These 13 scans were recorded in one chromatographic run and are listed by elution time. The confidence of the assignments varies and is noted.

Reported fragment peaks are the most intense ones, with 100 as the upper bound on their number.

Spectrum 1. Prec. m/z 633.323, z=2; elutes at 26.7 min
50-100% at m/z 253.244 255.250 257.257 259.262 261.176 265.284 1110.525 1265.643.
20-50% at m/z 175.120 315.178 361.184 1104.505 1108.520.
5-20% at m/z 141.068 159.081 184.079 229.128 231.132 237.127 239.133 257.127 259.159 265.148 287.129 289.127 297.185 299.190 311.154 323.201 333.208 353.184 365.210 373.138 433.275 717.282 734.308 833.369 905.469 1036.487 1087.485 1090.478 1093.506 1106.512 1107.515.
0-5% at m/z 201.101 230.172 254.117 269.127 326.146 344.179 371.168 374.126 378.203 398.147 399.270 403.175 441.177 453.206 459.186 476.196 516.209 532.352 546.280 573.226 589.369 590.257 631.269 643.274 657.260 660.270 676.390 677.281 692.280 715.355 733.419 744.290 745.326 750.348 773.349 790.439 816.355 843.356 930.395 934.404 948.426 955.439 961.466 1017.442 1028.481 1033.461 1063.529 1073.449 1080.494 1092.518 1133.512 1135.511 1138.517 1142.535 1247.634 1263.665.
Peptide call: (tmtpro)-QVGSGGDGER (probable, 90%)
Modifications: a TMTpro tag on the N-terminus | Monoisotopic mass: 1264.6332 Da
Fragment matches:
175.120  y1
361.184  y3
433.275  b1
459.186  y4-NH3
516.209  y5-NH3
532.352  b2
573.226  y6-NH3
589.369  b3
590.257  y6
660.270  y7-NH3
676.390  b4
677.281  y7
717.282  y8-NH3
733.419  b5
734.308  y8
790.439  b6
816.355  y9-NH3
833.369  y9
905.469  b7
1265.643  p

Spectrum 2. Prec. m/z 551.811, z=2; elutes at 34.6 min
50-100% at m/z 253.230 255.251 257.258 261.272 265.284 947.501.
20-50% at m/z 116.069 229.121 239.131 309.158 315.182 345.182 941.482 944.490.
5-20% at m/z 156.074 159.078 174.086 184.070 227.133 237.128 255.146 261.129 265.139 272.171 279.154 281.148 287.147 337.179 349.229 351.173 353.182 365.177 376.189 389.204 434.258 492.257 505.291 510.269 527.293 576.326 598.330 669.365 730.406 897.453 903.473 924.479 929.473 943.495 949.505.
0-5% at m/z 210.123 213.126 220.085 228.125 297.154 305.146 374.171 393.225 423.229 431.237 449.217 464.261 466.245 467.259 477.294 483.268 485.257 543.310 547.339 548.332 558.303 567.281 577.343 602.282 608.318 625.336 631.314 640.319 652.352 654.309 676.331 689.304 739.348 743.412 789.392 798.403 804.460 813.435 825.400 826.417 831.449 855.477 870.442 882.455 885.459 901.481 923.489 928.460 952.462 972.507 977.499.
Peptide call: (tmtpro)-EAAPGTPR (probable, 90%)
Modifications: a TMTpro tag on the N-terminus | Monoisotopic mass: 1101.6103 Da
Fragment matches:
255.146  y2-NH3
272.171  y2
434.258  b1
477.294  a2
505.291  b2
510.269  y5-NH3
527.293  y5
548.332  a3
576.326  b3
598.330  y6
669.365  y7
730.406  b5
813.435  b6-H2O
831.449  b6

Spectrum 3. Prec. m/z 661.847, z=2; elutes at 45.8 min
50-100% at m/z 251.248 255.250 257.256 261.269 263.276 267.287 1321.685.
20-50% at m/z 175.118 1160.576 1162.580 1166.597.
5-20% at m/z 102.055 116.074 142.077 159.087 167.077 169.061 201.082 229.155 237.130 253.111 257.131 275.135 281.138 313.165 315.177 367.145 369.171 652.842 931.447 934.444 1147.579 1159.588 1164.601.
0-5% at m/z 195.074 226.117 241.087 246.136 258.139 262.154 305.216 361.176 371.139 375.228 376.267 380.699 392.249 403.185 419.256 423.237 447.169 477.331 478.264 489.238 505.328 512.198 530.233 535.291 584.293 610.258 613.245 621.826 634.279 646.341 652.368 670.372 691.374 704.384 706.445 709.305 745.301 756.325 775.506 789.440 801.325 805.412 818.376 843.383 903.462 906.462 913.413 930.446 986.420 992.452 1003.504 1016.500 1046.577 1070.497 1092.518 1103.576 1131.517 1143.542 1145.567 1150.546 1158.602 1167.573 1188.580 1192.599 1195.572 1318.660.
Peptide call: (tmtpro)-SLPSNEESR (probable, 90%)
Modifications: a TMTpro tag on the N-terminus | Monoisotopic mass: 1321.6798 Da
Fragment matches:
102.055  imm E
175.118  y1
262.154  y2
305.216  cleaved tag
392.249  b1
477.331  a2
505.328  b2
634.279  y5
652.842  p-H2O^2
801.325  y7-NH3
818.376  y7
931.447  y8

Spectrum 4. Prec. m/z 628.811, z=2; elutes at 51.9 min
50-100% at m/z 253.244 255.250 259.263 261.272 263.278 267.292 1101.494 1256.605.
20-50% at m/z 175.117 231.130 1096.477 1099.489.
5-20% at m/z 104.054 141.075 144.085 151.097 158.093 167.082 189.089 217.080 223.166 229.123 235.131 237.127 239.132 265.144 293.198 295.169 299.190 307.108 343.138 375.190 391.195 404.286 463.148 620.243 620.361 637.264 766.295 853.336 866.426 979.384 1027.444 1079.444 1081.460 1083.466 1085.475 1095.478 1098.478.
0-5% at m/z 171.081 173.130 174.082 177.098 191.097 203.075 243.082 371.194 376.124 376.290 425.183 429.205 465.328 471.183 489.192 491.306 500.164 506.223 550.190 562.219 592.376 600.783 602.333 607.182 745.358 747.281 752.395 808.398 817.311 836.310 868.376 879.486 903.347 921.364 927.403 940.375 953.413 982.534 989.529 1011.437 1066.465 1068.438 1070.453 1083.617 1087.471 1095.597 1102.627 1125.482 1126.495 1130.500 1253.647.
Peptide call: (tmtpro)-VSEMDSER (probable, 90%)
Modifications: a TMTpro tag on the N-terminus | Monoisotopic mass: 1255.6039 Da
Fragment matches:
104.054  imm M
158.093  y1-NH3
175.117  y1
376.290  a1
391.195  y3
404.286  b1
489.192  y4-NH3
506.223  y4
620.243  y5-NH3
620.361  b3
637.264  y5
766.295  y6
836.310  y7-NH3
853.336  y7
866.426  b5

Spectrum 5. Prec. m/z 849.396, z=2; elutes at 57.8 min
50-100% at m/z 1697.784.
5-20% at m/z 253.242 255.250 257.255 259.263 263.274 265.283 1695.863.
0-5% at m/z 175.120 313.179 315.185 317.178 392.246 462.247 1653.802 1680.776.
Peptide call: (tmtpro)-SAPQEGC(cam)SDTWR (probable, 90%)
Modifications: a TMTpro tag on the N-terminus and carbamidomethylation on C7 | Monoisotopic mass: 1696.7800 Da
Fragment matches:
175.120  y1
392.246  b1
462.247  y3
1697.784  p

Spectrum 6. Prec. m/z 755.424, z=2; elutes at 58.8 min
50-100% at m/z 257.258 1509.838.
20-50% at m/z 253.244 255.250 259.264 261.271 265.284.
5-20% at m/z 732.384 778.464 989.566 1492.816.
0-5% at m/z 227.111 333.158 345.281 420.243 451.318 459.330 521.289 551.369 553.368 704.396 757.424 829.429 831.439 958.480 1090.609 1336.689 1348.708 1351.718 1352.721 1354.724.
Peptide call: (tmtpro)-DTPNPETK(tmtpro) (probable, 90%)
Modifications: a TMTpro tag on the N-terminus and a TMTpro tag on K8 | Monoisotopic mass: 1508.8332 Da
Fragment matches:
420.243  b1
451.318  y1
521.289  b2
732.384  b4
778.464  y4
829.429  b5
958.480  b6
989.566  y6
1090.609  y7
1509.838  p

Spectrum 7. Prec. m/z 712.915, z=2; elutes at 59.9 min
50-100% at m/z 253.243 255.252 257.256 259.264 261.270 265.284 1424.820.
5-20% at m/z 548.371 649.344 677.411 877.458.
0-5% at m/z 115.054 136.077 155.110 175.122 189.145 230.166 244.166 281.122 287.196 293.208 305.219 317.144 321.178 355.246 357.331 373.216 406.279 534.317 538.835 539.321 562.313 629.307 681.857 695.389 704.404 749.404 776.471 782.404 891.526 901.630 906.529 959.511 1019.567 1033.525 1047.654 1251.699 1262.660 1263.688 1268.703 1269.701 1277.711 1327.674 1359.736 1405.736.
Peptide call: (tmtpro)-TQDVEPK(tmtpro) (probable, 90%)
Modifications: a TMTpro tag on the N-terminus and a TMTpro tag on K7 | Monoisotopic mass: 1423.8168 Da
Fragment matches:
534.317  b2
548.371  y2
649.344  b3
677.411  y3
704.404  p-NH3^2
776.471  y4
877.458  b5
1019.567  y6
1424.820  p

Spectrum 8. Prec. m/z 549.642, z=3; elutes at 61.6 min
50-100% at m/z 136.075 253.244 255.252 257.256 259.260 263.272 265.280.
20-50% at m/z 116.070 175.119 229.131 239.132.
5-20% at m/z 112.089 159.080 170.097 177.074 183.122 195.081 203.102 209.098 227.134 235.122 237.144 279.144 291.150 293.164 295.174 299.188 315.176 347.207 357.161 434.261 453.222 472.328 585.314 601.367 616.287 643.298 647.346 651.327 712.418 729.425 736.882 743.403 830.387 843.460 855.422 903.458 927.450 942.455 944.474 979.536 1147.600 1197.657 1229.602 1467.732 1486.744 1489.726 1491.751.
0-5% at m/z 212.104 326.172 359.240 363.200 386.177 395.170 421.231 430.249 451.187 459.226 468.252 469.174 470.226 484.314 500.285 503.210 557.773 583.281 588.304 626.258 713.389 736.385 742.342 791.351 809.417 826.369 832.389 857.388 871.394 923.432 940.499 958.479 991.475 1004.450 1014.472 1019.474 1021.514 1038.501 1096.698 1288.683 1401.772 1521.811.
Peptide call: (tmtpro)-EVDRNQELLAR (probable, 90%)
Modifications: a TMTpro tag on the N-terminus | Monoisotopic mass: 1645.9072 Da
Fragment matches:
175.119  y1
229.131  y2-NH3
359.240  y3
434.261  b1
472.328  y4
500.285  y8^2
588.304  b7^2
601.367  y5
729.425  y6
843.460  y7
1288.683  b8
1401.772  b9

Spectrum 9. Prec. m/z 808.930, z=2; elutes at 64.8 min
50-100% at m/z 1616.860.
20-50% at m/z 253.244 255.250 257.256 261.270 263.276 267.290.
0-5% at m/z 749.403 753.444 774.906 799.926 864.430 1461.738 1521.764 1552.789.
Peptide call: (tmtpro)-LSEDDGSGTK(tmtpro) (uncertain, 60%)
Fragment matches:
749.403  b4
753.444  y5
799.926  p-H2O^2
864.430  b5
1616.860  p

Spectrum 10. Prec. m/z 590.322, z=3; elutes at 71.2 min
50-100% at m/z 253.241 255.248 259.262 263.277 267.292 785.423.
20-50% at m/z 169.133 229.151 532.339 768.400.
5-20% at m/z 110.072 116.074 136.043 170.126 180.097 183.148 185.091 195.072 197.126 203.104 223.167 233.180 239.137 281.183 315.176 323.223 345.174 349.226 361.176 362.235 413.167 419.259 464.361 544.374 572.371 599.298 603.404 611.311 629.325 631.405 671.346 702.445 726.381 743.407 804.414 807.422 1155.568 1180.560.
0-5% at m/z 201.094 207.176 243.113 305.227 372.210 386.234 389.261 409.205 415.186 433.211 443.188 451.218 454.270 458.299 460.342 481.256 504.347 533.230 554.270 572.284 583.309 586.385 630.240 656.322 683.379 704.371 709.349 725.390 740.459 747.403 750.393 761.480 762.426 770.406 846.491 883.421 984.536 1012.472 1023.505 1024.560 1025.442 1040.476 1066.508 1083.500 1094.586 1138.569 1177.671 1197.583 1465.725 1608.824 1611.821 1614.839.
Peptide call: (tmtpro)-GPLPAEDPVREER (probable, 90%)
Modifications: a TMTpro tag on the N-terminus | Monoisotopic mass: 1767.9440 Da
Fragment matches:
362.235  b1
415.186  y3-H2O
433.211  y3
544.374  a3
572.284  y4-NH3
572.371  b3
599.298  y10^2
671.346  y5-NH3
704.371  y12^2
740.459  b5
768.400  y6-NH3
785.423  y6
883.421  y7-NH3
984.536  b7
1012.472  y8-NH3
1083.500  y9-NH3
1180.560  y10-NH3
1197.583  y10

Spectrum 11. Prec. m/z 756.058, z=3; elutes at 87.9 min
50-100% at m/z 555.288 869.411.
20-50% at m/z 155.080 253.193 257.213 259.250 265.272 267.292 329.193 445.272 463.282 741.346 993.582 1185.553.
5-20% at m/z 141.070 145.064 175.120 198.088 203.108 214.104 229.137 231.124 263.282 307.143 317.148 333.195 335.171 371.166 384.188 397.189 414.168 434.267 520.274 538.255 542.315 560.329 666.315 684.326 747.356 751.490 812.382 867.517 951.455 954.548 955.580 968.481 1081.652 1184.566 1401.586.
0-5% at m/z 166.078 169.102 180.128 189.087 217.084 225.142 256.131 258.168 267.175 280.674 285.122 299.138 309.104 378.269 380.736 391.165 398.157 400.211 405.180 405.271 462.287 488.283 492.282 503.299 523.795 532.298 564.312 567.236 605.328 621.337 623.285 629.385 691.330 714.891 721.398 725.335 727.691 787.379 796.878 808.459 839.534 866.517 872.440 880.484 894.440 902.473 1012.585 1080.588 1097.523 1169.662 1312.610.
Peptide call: (tmtpro)-ASPPPLSGASEVGAGEPGPER (secure, 99%)
Modifications: a TMTpro tag on the N-terminus | Monoisotopic mass: 2265.1562 Da
Fragment matches:
155.080  PG internal
175.120  y1
384.188  y3-NH3
445.272  b2-H2O
463.282  b2
492.282  PPPLS internal
538.255  y5-NH3
542.315  b3-H2O
555.288  y5
560.329  b3
666.315  y6-H2O
684.326  y6
691.330  y15-H2O^2
741.346  y7
796.878  y17-NH3^2
812.382  y8
839.534  a6
867.517  b6
869.411  y9
951.455  y10-NH3
954.548  b7
968.481  y10
993.582  b8-H2O
1097.523  y11
1169.662  b10
1184.566  y12
1312.610  y14

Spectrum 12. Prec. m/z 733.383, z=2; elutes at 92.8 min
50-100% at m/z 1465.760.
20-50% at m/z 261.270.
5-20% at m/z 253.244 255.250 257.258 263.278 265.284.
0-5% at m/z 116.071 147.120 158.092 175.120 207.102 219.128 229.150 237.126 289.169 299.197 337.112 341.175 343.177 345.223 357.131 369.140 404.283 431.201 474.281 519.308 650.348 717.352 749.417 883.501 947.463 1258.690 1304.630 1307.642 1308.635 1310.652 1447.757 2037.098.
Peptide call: (tmtpro)-VDMVNEEIGR (probable, 90%)
Modifications: a TMTpro tag on the N-terminus | Monoisotopic mass: 1464.7567 Da
Fragment matches:
158.092  y1-NH3
175.120  y1
345.223  y3
404.283  b1
519.308  b2
650.348  b3
717.352  y6
749.417  b4
947.463  y8
1465.760  p

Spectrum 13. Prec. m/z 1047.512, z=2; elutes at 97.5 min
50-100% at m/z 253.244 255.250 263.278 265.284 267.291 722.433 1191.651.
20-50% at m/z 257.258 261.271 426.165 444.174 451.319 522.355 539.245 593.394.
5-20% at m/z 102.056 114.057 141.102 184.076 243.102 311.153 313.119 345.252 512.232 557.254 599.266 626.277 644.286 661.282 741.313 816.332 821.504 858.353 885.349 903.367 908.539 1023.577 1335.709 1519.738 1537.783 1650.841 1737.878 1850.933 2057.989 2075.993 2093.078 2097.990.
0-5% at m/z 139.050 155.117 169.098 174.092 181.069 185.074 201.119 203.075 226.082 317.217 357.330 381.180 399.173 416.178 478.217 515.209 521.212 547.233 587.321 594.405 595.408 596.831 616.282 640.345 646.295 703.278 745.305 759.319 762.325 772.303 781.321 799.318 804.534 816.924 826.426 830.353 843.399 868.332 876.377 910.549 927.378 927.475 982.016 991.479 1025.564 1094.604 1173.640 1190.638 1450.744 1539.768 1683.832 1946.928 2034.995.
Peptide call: (ac)-AENSLSDGSPADSVEAAK(tmtpro) (secure, 99%)
Modifications: acetylation on the N-terminus and a TMTpro tag on K18 | Monoisotopic mass: 2093.0085 Da
Fragment matches:
102.056  imm E
114.057  b1
141.102  PA-CO internal
169.098  PA internal
243.102  b2
416.178  a4
426.165  b4-H2O
444.174  b4
451.319  y1
522.355  y2
539.245  b5-H2O
557.254  b5
587.321  y9-H2O^2
593.394  y3
599.266  PADSVE internal
626.277  b6-H2O
644.286  b6
722.433  y4
741.313  b7-H2O
759.319  b7
799.318  b8-NH3
816.332  b8
816.924  y14-H2O^2
821.504  y5
885.349  b9-H2O
903.367  b9
908.539  y6
1023.577  y7
1094.604  y8
1173.640  y9-H2O
1191.651  y9
1335.709  y11
1450.744  y12
1519.738  y13-H2O
1537.783  y13
1650.841  y14
1737.878  y15

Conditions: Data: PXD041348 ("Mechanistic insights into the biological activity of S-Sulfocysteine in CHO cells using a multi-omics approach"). Organism of origin: Cricetulus griseus. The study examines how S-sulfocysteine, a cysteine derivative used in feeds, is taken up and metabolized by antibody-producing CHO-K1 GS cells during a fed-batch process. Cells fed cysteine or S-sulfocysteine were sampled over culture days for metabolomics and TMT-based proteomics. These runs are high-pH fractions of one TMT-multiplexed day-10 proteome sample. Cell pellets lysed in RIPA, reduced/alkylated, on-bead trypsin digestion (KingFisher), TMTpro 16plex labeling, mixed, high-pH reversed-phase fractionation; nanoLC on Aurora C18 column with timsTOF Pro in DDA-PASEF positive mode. Recorded for this sample: run type: fraction series; strain: CHO-K1 GS; material: cells; extract: tryptic peptides, high pH reversed-phase fraction; fraction: fraction 1. Proteins were digested with trypsin. Instrument: timsTOF Pro.